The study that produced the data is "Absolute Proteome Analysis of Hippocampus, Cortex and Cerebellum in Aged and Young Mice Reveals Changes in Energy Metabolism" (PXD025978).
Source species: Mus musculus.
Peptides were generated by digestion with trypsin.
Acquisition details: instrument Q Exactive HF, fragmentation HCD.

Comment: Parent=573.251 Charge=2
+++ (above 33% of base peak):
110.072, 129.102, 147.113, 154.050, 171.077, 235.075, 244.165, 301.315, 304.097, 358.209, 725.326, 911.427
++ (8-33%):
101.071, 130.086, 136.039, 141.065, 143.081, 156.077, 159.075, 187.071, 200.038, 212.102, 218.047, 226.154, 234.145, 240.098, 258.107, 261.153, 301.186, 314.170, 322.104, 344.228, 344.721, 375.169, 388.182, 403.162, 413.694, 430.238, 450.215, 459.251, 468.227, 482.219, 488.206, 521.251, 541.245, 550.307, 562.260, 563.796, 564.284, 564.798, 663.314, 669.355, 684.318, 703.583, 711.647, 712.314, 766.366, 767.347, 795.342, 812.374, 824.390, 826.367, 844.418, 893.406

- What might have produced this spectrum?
  SM(+15.99)SVYCTPNK
Certainty: high, 99%

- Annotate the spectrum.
  y1-H2O: 129.102
y1-NH3: 130.086
y1: 147.113
b2-CH4SO: 171.077
b2: 235.075
b3-CH4SO: 258.107
y2: 261.153
b3-H2O: 304.097
b3: 322.104
y3: 358.209
b4-H2O: 403.162
y4: 459.251
y5: 562.260
y6: 725.326
y7: 824.390
y8-H2O: 893.406
y8: 911.427